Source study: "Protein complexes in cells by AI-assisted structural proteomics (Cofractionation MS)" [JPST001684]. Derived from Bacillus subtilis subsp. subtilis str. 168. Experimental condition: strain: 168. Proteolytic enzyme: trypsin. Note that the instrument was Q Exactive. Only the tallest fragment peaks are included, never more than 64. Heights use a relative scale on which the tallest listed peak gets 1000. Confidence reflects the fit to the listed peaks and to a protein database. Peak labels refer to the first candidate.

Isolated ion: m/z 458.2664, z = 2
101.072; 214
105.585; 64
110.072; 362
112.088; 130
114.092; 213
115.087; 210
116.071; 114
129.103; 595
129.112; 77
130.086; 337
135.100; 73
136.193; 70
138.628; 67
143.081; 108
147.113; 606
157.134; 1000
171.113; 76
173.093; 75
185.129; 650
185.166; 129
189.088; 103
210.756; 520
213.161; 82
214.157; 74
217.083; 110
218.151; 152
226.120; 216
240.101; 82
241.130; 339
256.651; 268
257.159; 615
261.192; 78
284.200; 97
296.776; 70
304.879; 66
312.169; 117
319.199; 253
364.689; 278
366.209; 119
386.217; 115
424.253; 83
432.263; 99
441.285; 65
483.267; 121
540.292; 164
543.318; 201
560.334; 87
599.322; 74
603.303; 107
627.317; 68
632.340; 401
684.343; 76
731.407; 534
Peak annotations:
147.113  y(1)
432.263  y(3)
632.340  y(5)
731.407  y(6)
366.209  y(6)^2
185.129  b(2)
284.200  b(3)
129.103  y(1)-H2O
130.086  y(1)-NH3
157.134  a(2)
112.088  imm(R-NH3)
Call: AIVAEERK [80%] / none of these [20%]
Observed mass: 914.518 Da